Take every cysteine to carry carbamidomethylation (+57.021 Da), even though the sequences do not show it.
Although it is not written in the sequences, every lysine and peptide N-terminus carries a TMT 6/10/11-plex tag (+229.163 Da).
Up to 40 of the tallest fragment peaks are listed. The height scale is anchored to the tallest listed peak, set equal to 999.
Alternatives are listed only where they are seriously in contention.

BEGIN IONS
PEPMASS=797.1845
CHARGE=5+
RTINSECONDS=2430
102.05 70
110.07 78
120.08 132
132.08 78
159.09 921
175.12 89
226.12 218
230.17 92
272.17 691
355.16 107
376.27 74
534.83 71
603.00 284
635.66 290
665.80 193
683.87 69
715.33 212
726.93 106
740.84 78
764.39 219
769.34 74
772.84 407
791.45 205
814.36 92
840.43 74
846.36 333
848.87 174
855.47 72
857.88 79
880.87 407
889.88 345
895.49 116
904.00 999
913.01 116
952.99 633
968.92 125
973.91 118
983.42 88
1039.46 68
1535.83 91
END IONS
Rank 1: VEM[Oxidation]GTSNHNDVDM[Oxidation]SWIPQETLNQINKAS[Phospho]PR (85%); alternatively something else (15%)
PTMs: oxidation on M3, oxidation on M13 and phosphorylation on S28
Explained intensity: 80%
Backbone bonds with an ion: 9 of 29
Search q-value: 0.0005
Protein match: Translocon-associated protein subunit alpha (ssr1, Q8AWW3)
Taxon: Danio rerio
Stretches of unproven order: V1-D10, W15-I16, P17-Q18, E19-S28
Peak assignments:
* 175.12 = y_1+
* 272.17 = y_2+
* 840.43 = y_12++
* 952.99 = y_14++
* 635.66 = y_14+++
* 764.39 = y_17+++
* 665.80 = b_10++
* 715.33 = b_11++
* 772.84 = b_12++
* 846.36 = b_13++
* 889.88 = b_14++
* 1039.46 = b_16++
* 726.93 = y_11-H3PO4++
* 791.45 = y_12-H3PO4++
* 855.47 = y_13-H3PO4++
* 904.00 = y_14-H3PO4++
* 880.87 = b_14-H2O++
* 973.91 = b_15-H2O++
* 226.12 = PQ internal
* 355.16 = PQE internal
* 102.05 = imm. E
* 110.07 = imm. H
* 159.09 = imm. W
* 230.17 = tag ion

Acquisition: Sample: Danio rerio. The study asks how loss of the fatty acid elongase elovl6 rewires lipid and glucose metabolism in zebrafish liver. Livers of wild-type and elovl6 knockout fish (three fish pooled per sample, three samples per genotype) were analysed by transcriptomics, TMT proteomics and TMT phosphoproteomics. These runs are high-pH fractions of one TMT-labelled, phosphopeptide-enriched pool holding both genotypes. The sample: material: liver; extract: IMAC phosphopeptide enrichment; tmt mix: wild type and elovl6 knockout livers. Enzymatic digestion was performed using trypsin. Mass spectrometer Q Exactive Plus, fragmentation HCD.